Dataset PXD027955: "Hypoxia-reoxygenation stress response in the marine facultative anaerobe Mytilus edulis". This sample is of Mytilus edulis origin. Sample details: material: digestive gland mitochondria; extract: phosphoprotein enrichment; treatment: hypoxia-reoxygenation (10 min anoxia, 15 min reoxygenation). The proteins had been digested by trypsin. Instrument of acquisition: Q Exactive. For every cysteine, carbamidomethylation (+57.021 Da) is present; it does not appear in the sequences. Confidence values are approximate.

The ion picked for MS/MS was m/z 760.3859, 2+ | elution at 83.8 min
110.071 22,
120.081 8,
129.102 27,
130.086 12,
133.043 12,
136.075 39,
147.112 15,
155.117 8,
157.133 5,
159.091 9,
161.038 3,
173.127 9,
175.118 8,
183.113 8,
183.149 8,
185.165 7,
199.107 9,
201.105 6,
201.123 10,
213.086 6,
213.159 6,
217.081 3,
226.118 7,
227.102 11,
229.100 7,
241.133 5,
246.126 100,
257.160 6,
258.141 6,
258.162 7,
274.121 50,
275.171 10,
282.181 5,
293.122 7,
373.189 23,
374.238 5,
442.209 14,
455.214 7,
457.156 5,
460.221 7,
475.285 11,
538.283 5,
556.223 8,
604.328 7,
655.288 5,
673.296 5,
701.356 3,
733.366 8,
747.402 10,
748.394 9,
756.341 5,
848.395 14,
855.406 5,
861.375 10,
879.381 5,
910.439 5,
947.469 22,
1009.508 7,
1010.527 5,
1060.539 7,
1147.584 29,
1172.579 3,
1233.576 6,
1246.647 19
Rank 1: CLVSIVDEETVQK
P(correct): 99%
Modified residues: only the fixed ones | Formula: C64H110N16O24S | Calculated monoisotopic mass: 1518.7600 Da | Precursor mass error: -1.8 ppm | Share of listed intensity explained: 60% | Backbone bonds with an ion: 11 of 12 | From protein: Small ribosomal subunit protein uS9m (MEDL_66550, A0A8S3VC88) | Residues: 362-374 | Measured neutral mass: 1518.757 Da | Residues whose order the peaks leave open: C1-L2
Labelled peaks:
- y1, 147.112
- y2, 275.171
- y3, 374.238
- y4, 475.285
- y5, 604.328
- y6, 733.366
- y7, 848.395
- y8, 947.469
- y9, 1060.539
- y10, 1147.584
- y11, 1246.647
- b2, 274.121
- b3, 373.189
- b4, 460.221
- y1-H2O, 129.102
- y1-NH3, 130.086
- y2-H2O, 257.160
- y2-NH3, 258.141
- b4-H2O, 442.209
- a1, 133.043
- a2, 246.126
- internal SI-CO, 173.127
- internal SI-H2O, 183.113
- internal LV-CO, 185.165
- internal SI, 201.123
- internal LV, 213.159